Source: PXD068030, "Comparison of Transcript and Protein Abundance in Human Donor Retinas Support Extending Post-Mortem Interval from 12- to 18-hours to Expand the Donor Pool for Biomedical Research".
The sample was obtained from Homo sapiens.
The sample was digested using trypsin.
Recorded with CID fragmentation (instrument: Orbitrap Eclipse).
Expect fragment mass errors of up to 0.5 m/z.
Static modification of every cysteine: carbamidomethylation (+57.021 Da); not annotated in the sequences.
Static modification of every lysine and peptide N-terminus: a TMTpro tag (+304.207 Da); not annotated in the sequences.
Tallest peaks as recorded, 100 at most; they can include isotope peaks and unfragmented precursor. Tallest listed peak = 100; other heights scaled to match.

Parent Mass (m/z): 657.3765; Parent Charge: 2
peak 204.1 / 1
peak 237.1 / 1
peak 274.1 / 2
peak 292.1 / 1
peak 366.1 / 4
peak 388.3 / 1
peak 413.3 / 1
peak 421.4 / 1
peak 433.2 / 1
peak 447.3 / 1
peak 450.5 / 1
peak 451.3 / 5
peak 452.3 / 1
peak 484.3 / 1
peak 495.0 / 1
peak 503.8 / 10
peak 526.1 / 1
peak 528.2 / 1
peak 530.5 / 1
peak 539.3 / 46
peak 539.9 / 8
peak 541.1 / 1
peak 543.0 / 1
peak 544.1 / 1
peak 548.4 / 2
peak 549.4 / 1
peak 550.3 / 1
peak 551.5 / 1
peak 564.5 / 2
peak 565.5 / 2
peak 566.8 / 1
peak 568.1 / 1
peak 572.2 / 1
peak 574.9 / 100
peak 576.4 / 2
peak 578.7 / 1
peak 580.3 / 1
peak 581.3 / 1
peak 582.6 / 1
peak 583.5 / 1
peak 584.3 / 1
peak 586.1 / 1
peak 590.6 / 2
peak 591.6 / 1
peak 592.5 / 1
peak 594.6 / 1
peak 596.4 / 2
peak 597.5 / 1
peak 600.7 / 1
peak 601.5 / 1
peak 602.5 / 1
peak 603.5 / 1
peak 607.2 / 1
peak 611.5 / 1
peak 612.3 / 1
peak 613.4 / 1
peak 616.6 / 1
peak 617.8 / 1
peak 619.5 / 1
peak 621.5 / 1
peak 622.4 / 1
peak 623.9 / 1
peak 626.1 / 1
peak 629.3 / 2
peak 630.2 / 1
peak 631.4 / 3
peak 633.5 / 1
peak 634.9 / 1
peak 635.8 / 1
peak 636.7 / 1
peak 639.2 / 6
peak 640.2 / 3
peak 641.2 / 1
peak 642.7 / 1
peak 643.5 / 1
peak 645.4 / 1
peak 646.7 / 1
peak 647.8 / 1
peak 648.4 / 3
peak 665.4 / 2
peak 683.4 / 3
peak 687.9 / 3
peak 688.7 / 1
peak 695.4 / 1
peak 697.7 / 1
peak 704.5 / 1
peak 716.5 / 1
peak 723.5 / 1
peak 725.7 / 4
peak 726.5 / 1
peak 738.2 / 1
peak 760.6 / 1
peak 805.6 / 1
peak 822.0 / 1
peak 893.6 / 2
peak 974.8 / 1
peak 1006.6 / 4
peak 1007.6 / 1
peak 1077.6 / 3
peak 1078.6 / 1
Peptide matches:
1) QYSPLLAAF: 90%
Mods: only the fixed ones
Calculated monoisotopic mass: 1312.7352 Da
Explained intensity: 10%
Bonds covered: 4 of 8
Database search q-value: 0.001
Protein match: eIF5-mimic protein 2 (BZW1, Q7L1Q6)
Location: 323-331
Specificity: one end was not made by the enzyme
Fragment ions:
631.4 y6
683.4 b3
893.6 b5
1006.6 b6
503.8 b6 2+
1077.6 b7
648.4 precursor-H2O 2+
1007.6 b6 isotope
1078.6 b7 isotope